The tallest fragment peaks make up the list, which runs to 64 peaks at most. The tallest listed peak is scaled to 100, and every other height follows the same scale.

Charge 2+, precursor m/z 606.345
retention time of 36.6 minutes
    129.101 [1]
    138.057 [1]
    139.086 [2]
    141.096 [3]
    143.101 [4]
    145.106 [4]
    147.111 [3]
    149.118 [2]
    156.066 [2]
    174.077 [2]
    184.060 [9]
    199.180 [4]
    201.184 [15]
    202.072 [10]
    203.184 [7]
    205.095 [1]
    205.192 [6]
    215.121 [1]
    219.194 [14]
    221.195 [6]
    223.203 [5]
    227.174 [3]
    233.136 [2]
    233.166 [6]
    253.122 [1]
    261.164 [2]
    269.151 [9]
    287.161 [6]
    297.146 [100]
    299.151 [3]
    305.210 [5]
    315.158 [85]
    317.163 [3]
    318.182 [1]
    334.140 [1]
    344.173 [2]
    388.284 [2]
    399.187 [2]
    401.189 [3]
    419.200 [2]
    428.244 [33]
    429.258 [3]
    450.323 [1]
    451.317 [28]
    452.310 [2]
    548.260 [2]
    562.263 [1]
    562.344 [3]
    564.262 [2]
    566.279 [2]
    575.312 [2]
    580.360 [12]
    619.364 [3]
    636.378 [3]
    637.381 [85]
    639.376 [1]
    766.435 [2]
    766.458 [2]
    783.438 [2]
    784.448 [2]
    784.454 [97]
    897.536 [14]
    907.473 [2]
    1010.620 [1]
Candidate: SLNLFGEK(itraq8) [almost certain]
Mods: an iTRAQ 8-plex tag on K8
Chemical formula: C48[13C]7H90N13[15N]O16
Intensity explained: 30%
Backbone bonds with an ion: 5 of 7
Protein: Apoptosis inhibitor 5 (Ahy_A03g011478, A0A445DQT5)
Location: 215-222
Taxon: Arachis hypogaea
Neutral mass: 1210.675 Da
Order not fixed by the main ion series: S1-N3
Fragment matches: 305.210 -> whole tag; 318.182 -> int. LFG; 334.140 -> int. FGE; 428.244 -> b(4); 451.317 -> y(1); 562.344 -> y(2)-H2O; 575.312 -> b(5); 580.360 -> y(2); 619.364 -> y(3)-H2O; 637.381 -> y(3); 766.435 -> y(4)-H2O; 784.448 -> y(4); 897.536 -> y(5)

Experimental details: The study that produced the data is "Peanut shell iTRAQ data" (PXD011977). Material from Arachis hypogaea was analysed. Sample details: run type: fraction series; material: shell; extract: high-pH reversed-phase peptide fraction; itraq channels: mixed treatment conditions. The sample was digested using trypsin. Analysis was carried out on TripleTOF 5600.